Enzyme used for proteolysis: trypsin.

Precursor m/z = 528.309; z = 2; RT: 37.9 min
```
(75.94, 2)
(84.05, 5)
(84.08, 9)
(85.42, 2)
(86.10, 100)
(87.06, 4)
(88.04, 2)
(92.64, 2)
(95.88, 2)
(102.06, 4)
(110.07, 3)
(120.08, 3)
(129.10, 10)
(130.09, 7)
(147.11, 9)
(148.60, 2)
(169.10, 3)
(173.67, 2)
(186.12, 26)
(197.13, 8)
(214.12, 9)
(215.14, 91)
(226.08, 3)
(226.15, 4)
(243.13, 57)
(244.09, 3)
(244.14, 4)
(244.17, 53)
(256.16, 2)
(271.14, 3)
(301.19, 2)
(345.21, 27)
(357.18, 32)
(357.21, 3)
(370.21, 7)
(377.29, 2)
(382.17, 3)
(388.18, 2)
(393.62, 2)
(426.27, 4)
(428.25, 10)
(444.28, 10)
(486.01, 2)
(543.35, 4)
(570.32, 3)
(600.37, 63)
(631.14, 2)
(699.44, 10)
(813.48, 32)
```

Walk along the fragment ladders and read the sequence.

With a charge of 2+, the precursor at m/z 528.309 amounts to 1054.603 Da as a neutral molecule.

The y series goes from the C-terminus, and its starting value is water plus a proton (19.018):
y1 147.11: +128.09 = K
y2 244.17: +97.06 = P
y3 345.21: +101.04 = T
y4 444.28: +99.07 = V
y5 543.35: +99.07 = V
y6 600.37: +57.02 = G
y7 699.44: +99.07 = V
y8 813.48: +114.04 = N
Spacing between the final y ion and MH+: 242.13 = a gap that could be E + L/I, or K + N

b ladder as read from the N-terminus, with a proton (1.007) as the base:
b2 243.13: +242.12 = a gap that could be E + L/I, or K + N
b3 357.18: +114.05 = N

That gives [gap 242.12]NVGVVTPK; these steps do not settle the rest.

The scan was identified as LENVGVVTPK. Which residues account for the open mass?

242.12 Da is LE, whose residues add up to 242.127.
Its calculated mass is 1054.602 Da, and the precursor gives 1054.603.

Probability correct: 0.99
Assigned peaks: {"84.05": "imm. E-H2O", "84.08": "imm. K-NH3", "86.10": "imm. L/I", "87.06": "imm. N", "102.06": "imm. E", "129.10": "y1-H2O", "130.09": "y1-NH3", "147.11": "y1", "186.12": "internal-NV-CO", "214.12": "internal-NV", "215.14": "a2", "226.08": "internal-EN-H2O", "226.15": "y2-H2O", "243.13": "b2", "244.09": "internal-EN", "244.17": "y2", "256.16": "internal-VGV", "271.14": "internal-NVG", "345.21": "y3", "357.18": "b3", "357.21": "internal-GVVT", "370.21": "internal-NVGV", "426.27": "y4-H2O", "444.28": "y4", "543.35": "y5", "600.37": "y6", "699.44": "y7", "813.48": "y8"}